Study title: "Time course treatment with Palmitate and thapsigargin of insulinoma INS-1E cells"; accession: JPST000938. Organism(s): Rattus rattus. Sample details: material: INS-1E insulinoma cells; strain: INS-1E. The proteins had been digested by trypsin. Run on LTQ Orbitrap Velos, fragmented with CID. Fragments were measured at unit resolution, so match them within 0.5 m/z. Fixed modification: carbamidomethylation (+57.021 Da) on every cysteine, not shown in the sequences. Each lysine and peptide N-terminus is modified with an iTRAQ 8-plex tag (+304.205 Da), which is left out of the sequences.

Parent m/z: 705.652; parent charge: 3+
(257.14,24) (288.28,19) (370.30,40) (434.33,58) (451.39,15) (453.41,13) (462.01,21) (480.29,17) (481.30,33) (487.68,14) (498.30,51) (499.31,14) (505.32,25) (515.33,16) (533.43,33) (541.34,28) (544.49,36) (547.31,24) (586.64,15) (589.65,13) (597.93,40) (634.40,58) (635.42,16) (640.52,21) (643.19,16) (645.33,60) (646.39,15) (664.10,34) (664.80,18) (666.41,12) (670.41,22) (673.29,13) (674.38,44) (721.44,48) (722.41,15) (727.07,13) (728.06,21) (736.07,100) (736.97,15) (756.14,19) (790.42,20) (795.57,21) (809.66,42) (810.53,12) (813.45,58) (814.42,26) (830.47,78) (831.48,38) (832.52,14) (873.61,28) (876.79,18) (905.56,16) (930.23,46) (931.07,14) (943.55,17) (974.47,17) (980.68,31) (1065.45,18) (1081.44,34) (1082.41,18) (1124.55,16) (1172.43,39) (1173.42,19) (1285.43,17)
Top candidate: ESESCDCLQGFQLTH
ID confidence: 0.99
Modifications: only the fixed ones
Molecular formula: C80[13C]7H135N24[15N]O32S2
Calculated monoisotopic mass: 2113.9352 Da
Explained intensity: 49%
Neutral mass: 2113.934 Da
Cleavage: one end was not made by the enzyme
Residues the ladder does not order: S2-C7, Q9-G10
Peak annotations: 257.14 -> y2+ | 370.30 -> y3+ | 434.33 -> b1+ | 480.29 -> y4-H2O+ | 481.30 -> y4-NH3+ | 498.30 -> y4+ | 499.31 -> y4+ 13C | 586.64 -> b7++ | 634.40 -> b8-H2O++ | 643.19 -> b8++ | 645.33 -> y5+ | 646.39 -> y5+ 13C | 727.07 -> b10-H2O++ | 736.07 -> b10++ | 809.66 -> b11++ | 830.47 -> y7+ | 831.48 -> y7+ 13C | 873.61 -> b12++ | 930.23 -> b13++ | 943.55 -> y8+ | 980.68 -> b14++ | 1172.43 -> b7+ | 1173.42 -> b7+ 13C | 1285.43 -> b8+